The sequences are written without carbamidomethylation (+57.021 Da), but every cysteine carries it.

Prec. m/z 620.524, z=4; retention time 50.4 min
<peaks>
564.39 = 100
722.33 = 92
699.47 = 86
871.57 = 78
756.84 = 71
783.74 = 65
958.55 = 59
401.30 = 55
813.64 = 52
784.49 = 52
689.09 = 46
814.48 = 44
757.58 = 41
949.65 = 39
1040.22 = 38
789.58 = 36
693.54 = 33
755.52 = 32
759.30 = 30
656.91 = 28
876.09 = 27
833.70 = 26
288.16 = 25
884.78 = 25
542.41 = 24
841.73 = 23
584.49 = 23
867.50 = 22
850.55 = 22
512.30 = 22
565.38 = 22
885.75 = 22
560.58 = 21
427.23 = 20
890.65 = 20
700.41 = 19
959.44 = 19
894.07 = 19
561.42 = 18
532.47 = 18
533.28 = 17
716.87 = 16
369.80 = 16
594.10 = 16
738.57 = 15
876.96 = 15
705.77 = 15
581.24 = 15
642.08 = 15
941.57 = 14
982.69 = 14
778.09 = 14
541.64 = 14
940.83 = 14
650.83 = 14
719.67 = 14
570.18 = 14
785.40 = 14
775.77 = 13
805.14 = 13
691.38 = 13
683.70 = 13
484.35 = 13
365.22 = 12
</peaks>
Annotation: y4 at 564.39; y11++ at 699.47; y14++ at 871.57; y12++ at 756.84; b16++ at 958.55; y3 at 401.30; y13++ at 813.64; b17++ at 1040.22; y19+++ at 789.58; y5 at 693.54; y16+++ at 656.91; y2 at 288.16; y7 at 867.50; b14++ or y7-NH3 at 850.55; b4 at 512.30; y4 iso1 at 565.38; b7++ at 427.23; b15++ at 894.07; b6++ at 369.80; b6 at 738.57; y8 at 982.69; b8++ or a4 at 484.35; b3 at 365.22
Rank 1: INHFPEDNDYDHDSSEYLLR
Assignment confidence: firm, 99%
Elemental formula: C108H151N29O39 | Calculated mass: 2478.0724 Da | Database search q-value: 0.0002 | Residues whose order the peaks leave open: N2-H3, P5-E6, Y10-H12, L19-R20

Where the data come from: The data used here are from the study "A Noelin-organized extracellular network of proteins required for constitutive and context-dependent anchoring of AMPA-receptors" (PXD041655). Organisms in this study: Mus musculus and Rattus norvegicus. Recorded for this sample: method: Orbitrap Elite, nanoLC-MS/MS, CID top-10, positive; genotype: wild type; treatment: affinity purification with anti-GluA1-4 antibody mix. Proteolytic enzyme: trypsin. These are CID spectra. The fragment scans are low resolution (about ±0.5 m/z).